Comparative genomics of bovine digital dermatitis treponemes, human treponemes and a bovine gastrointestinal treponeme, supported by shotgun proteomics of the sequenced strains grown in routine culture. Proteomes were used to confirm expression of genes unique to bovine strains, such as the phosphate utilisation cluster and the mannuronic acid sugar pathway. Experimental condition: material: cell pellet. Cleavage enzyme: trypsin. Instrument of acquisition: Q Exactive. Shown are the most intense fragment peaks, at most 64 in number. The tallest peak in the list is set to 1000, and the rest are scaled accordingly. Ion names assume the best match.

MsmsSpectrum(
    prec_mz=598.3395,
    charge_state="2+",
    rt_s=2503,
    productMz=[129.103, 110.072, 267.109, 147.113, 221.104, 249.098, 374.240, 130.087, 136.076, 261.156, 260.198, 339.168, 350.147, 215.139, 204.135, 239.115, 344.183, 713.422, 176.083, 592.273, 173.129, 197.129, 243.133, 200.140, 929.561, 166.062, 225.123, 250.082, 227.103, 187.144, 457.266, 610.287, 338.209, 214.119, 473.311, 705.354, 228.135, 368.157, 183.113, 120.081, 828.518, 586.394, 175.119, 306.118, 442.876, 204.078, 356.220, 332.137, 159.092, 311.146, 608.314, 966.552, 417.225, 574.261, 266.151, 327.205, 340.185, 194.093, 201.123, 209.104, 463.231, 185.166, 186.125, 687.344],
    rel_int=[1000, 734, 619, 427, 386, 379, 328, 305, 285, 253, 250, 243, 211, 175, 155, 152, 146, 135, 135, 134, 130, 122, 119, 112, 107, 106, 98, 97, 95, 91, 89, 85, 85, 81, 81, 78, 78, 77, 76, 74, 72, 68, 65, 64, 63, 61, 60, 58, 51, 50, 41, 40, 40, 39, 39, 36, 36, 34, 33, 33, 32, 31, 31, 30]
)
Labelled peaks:
y1 +K	147.11
y2 +L	260.20
y3 +N	374.24
y4 +V	473.31
y5 +L	586.39
y7 +LE	828.52
y8 +T	929.56
b2 +EH	267.11
b3 +T	368.16
b5 +LE	610.29
y1-H2O	129.10
y1-NH3	130.09
b2-H2O	249.10
b3-H2O	350.15
b4-H2O	463.23
b5-H2O	592.27
b6-H2O	705.35
a2	239.12
VN-CO internal	186.13
TL-CO internal	187.14
TL-H2O internal	197.13
NL-CO internal	200.14
VN internal	214.12
TL internal	215.14
LE-H2O internal	225.12
NL internal	228.14
LE internal	243.13
LVN internal	327.21
LEL-H2O internal	338.21
TLE internal	344.18
LEL internal	356.22
TLEL internal	457.27
imm(H)	110.07
Leading candidate: EHTLELVNLK
Confidence: 99%
PTMs: none
Matched intensity: 68%
Residues whose order the peaks leave open: E1-H2, L4-E5